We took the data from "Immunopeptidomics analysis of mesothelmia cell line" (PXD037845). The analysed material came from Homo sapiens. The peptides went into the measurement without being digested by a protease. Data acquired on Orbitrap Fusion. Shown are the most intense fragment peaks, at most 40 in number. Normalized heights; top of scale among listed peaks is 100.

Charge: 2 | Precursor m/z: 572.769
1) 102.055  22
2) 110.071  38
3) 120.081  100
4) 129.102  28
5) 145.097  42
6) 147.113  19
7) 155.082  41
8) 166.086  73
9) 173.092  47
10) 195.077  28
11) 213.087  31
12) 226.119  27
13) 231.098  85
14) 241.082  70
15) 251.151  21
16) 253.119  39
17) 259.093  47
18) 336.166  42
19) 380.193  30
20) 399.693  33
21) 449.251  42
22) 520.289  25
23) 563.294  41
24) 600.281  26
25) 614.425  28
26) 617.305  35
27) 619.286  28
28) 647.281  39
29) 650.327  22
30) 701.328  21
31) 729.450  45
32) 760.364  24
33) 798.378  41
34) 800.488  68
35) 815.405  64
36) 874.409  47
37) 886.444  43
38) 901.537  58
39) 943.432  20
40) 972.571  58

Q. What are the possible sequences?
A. EEAPTHLNSF
Estimated confidence: firm

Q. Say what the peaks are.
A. Imm-F = 120.081; a2 = 231.098; y1 = 166.086; b2-H2O = 241.082; y7 = 815.405; b8-H2O = 874.409; b2 = 259.093; y8 = 886.444; int. PTHL = 449.251; int. PTH = 336.166; int. PTHLN = 563.294; y7-NH3 = 798.378; y2 = 253.119; b6-H2O = 647.281; Imm-H = 110.071; y5 = 617.305; y7-NH3 2+ = 399.693; y5-NH3 = 600.281; b7-H2O = 760.364; int. PTHLNS = 650.327; a1 = 102.055; int. HL = 251.151; y6-NH3 = 701.328

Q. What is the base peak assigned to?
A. At m/z 120.081: Imm-F, corresponding to the immonium ion of phenylalanine.

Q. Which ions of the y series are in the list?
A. y1, y2, y5, y7 and y8.